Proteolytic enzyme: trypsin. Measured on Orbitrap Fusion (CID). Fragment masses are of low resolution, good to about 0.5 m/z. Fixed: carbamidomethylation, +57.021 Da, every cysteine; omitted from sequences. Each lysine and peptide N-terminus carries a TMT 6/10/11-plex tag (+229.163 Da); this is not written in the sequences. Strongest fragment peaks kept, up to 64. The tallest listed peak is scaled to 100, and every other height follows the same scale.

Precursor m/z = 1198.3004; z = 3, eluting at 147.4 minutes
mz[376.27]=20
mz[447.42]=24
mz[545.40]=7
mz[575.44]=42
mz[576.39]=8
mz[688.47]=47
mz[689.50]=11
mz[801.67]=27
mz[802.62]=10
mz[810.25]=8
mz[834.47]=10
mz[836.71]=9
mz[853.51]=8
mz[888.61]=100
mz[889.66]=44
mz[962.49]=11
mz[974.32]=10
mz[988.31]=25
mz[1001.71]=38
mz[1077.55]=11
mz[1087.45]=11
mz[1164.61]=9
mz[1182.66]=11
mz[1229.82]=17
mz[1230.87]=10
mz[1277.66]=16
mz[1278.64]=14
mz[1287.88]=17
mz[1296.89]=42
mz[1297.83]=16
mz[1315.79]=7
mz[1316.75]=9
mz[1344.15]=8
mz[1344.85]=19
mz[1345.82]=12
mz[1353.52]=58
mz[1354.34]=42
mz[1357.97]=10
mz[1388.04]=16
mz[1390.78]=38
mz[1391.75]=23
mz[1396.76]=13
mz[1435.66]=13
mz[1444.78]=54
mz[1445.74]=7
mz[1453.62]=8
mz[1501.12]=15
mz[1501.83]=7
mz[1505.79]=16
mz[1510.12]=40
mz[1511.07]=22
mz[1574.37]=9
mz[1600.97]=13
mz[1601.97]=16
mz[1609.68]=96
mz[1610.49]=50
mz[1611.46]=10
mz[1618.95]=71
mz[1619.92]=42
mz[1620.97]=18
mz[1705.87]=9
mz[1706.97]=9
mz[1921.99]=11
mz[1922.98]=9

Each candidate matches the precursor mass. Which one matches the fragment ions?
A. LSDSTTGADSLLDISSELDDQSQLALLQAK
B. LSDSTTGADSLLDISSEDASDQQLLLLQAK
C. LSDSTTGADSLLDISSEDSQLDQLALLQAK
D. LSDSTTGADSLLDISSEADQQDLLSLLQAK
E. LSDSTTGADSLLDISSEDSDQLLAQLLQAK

D
Matches (b and y ions) = 19 for A, 19 for B, 19 for C, 24 for D and 19 for E.

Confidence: 0.99
Labelled peaks:
y1	376.27
y2	447.42
y3	575.44
y4	688.47
y5	801.67
y6	888.61
y7	1001.71
y9	1229.82
y10	1357.97
y12	1600.97
y13 2+	836.71
y22 2+	1315.79
b3	545.40
b6	834.47
b8	962.49
b9	1077.55
b10	1164.61
b11	1277.66
b12	1390.78
b13	1505.79
b14	1618.95
b15	1705.87
b15 2+	853.51
b17	1921.99
b21 2+	1182.66
b23 2+	1296.89
b24 2+	1353.52
b25 2+	1396.76
b26 2+	1453.62
b27 2+	1510.12
b29 2+	1609.68
b23-H2O 2+	1287.88
b24-H2O 2+	1344.15
y16 2+ or b18-H2O 2+	988.31
y3 isotope	576.39
y4 isotope	689.50
y5 isotope	802.62
y6 isotope	889.66
y9 isotope	1230.87
b11 isotope	1278.64
b12 isotope	1391.75
y12 isotope	1601.97
b14 isotope	1619.92
b15 isotope	1706.97
b17 isotope	1922.98